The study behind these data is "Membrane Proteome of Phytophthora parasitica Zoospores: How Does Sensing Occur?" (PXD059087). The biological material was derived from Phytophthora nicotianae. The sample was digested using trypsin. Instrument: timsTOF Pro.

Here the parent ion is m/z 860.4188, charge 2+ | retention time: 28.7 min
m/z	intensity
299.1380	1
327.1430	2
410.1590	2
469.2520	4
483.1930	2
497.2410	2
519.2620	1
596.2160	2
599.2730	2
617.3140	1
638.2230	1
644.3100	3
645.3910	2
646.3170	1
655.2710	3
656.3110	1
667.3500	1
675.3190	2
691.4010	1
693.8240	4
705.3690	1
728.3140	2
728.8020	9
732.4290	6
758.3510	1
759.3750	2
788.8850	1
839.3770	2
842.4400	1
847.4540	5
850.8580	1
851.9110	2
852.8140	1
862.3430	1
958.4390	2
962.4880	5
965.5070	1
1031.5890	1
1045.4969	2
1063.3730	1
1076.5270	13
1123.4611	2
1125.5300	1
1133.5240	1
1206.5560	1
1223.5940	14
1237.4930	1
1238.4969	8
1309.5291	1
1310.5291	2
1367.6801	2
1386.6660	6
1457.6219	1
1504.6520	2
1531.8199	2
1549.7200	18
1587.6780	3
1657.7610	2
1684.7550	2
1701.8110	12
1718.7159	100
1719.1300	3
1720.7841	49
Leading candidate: VAYYFNDDSINTAVK [very strong, 99%]
Modifications: none | Chemical formula: C78H114N18O26 | Precursor mass error: +4.6 ppm | Neutral mass: 1718.823 Da
Identified fragments:
  1549.7200 y13
  1223.5940 y11
  1076.5270 y10
  1386.6660 y12
  732.4290 y7
  847.4540 y8
  962.4880 y9
  693.8240 y12^2
  644.3100 b5
  497.2410 b4
  851.9110 prec-NH3^2
  645.3910 y6
  1206.5560 y11-NH3
  758.3510 b6
  1457.6219 b13-NH3